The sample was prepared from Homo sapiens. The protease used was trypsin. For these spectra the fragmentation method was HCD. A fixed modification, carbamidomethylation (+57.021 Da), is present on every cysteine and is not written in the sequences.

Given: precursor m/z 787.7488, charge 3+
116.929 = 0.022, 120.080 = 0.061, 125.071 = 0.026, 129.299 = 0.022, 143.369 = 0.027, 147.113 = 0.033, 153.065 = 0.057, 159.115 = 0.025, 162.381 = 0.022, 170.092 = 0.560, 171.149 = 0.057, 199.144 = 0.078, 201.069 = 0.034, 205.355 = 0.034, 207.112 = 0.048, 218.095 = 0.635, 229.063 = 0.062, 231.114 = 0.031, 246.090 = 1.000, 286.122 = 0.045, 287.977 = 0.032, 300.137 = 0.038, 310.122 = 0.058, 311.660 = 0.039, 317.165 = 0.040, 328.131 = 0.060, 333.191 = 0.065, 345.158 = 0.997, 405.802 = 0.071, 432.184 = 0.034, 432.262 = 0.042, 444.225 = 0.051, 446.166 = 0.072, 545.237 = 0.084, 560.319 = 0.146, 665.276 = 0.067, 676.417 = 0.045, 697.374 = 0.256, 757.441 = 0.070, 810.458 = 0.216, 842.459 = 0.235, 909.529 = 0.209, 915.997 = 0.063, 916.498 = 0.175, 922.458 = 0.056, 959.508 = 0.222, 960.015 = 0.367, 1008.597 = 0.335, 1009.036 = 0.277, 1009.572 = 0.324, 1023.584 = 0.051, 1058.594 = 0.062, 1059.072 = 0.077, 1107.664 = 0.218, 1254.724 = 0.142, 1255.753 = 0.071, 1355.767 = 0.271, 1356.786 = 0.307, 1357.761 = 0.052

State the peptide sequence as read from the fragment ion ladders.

The precursor's neutral mass is 2360.225 Da, given m/z 787.7488 and charge 3+.

Starting from water plus a proton (19.018), the y series reads from the C-terminus:
y1 147.113: +128.095 = K
y2 333.191: +186.078 = W
y3 432.262: +99.071 = V
y4 560.319: +128.057 = Q
y5 697.374: +137.055 = H
y6 810.458: +113.084 = L/I
y7 909.529: +99.071 = V
y8 1008.597: +99.068 = V
y9 1107.664: +99.067 = V
y10 1254.724: +147.060 = F
y11 1355.767: +101.043 = T
Final y -> MH+: 1005.46 = a gap (residues unknown)

b series, read from the N-terminus, starting from a proton (1.007):
b2 246.090: +245.083 = maybe M + N; order not shown
b3 345.158: +99.068 = V
b4 444.225: +99.067 = V

Across the two ladders, b 444.225 to the complement of y 1355.767: 562.25 = a gap (residues unknown)

Combined: (245.083 Da)VV(562.25 Da)TFVVVLHQVWK. These steps give only the mass of each gap. Read L as L or I.

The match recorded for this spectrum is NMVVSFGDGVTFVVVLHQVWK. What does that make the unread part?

245.083: NM, 245.083 by calculation
562.25: SFGDGV, 562.239 by calculation
Calculated mass 2360.235 Da; observed 2360.225 Da.

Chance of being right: 0.99
Fragment annotation: b2 = 246.090 | b3 = 345.158 | a2 = 218.095 | y17++ isotope = 960.015 | y8 = 1008.597 | y18++ = 1009.036 | y11 = 1355.767 | y5 = 697.374 | y15++ = 842.459 | y17++ = 959.508 | y9 = 1107.664 | y6 = 810.458 | y7 = 909.529 | y4 = 560.319 | y10 = 1254.724 | VV internal = 199.144 | y2 = 333.191 | y16++ = 915.997 | y19++ = 1058.594 | b2-NH3 = 229.063 | immonium F = 120.080 | b3-NH3 = 328.131 | VV-CO internal = 171.149 | b4 = 444.225 | y3 = 432.262 | a3 = 317.165 | y1 = 147.113 | MV internal = 231.114